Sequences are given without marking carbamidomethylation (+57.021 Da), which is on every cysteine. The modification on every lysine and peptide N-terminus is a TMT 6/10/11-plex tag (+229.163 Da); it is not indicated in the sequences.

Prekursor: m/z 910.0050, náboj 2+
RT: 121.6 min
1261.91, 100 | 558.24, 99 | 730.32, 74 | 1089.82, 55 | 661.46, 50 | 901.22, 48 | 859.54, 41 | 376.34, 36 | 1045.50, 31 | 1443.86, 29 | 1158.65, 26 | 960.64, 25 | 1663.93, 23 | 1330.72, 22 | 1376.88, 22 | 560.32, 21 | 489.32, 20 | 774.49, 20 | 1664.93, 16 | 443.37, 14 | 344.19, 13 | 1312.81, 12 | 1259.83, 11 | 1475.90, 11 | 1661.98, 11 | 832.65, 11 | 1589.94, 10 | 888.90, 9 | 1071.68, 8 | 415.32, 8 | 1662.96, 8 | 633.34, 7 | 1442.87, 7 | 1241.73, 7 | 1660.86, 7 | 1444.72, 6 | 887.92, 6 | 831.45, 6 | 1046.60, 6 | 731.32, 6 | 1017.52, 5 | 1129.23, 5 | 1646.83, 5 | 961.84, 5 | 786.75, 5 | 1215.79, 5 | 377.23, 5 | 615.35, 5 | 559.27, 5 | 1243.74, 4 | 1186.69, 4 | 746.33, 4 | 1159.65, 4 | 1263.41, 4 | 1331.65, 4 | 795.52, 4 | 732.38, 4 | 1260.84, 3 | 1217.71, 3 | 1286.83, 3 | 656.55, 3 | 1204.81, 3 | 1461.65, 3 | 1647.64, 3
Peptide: NVDGDEWITAIK
Conf.: high, 99%
Explained intensity: 84% | Source protein: YbjN domain-containing protein (PAPYR_1983, A0ABQ8UUJ3) | Species: Paratrimastix pyriformis | Neutral mass: 1817.995 Da | Specificity: one end was not made by the enzyme | Order taken from the database: none
Annotated peaks:
1261.91, 100 [y(9)] | 558.24, 99 [b(3)] | 730.32, 74 [b(5)] | 1089.82, 55 [y(7)] | 661.46, 50 [y(4)] | 901.22, 48 [prec-H2O++] | 859.54, 41 [b(6)] | 376.34, 36 [y(1)] | 1045.50, 31 [b(7)] | 1443.86, 29 [b(11)] | 1158.65, 26 [b(8)] | 960.64, 25 [y(6)] | 1663.93, 23 [none] | 1330.72, 22 [b(10)] | 1376.88, 22 [y(10)] | 560.32, 21 [y(3)] | 489.32, 20 [y(2)] | 774.49, 20 [y(5)] | 1664.93, 16 [none] | 443.37, 14 [b(2)] | 344.19, 13 [b(1)] | 1312.81, 12 [b(10)-H2O] | 1259.83, 11 [b(9)] | 1475.90, 11 [y(11)] | 1661.98, 11 [none] | 832.65, 11 [none] | 1589.94, 10 [none] | 888.90, 9 [none] | 1071.68, 8 [y(7)-H2O] | 415.32, 8 [a(2)] | 1662.96, 8 [none] | 633.34, 7 [none] | 1442.87, 7 [none] | 1241.73, 7 [b(9)-H2O] | 1660.86, 7 [none] | 1444.72, 6 [b(11) isotope] | 887.92, 6 [none] | 831.45, 6 [a(6)] | 1046.60, 6 [b(7) isotope] | 731.32, 6 [b(5) isotope] | 1017.52, 5 [a(7)] | 1129.23, 5 [none] | 1646.83, 5 [none] | 961.84, 5 [none] | 786.75, 5 [none] | 1215.79, 5 [none] | 377.23, 5 [y(1) isotope] | 615.35, 5 [b(4)] | 559.27, 5 [b(3) isotope] | 1243.74, 4 [y(9)-H2O] | 1186.69, 4 [y(8)-H2O] | 746.33, 4 [none] | 1159.65, 4 [b(8) isotope] | 1263.41, 4 [none] | 1331.65, 4 [b(10) isotope] | 795.52, 4 [none] | 732.38, 4 [none] | 1260.84, 3 [b(9) isotope] | 1217.71, 3 [none] | 1286.83, 3 [none] | 656.55, 3 [none] | 1204.81, 3 [y(8)] | 1461.65, 3 [none] | 1647.64, 3 [none]

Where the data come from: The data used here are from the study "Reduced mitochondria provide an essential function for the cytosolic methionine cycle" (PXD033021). The sample was sourced from Paratrimastix pyriformis. Proteins were subjected to digestion with trypsin. Spectra were recorded on Orbitrap Fusion using CID fragmentation. MS2 resolution: low (0.5 m/z tolerance).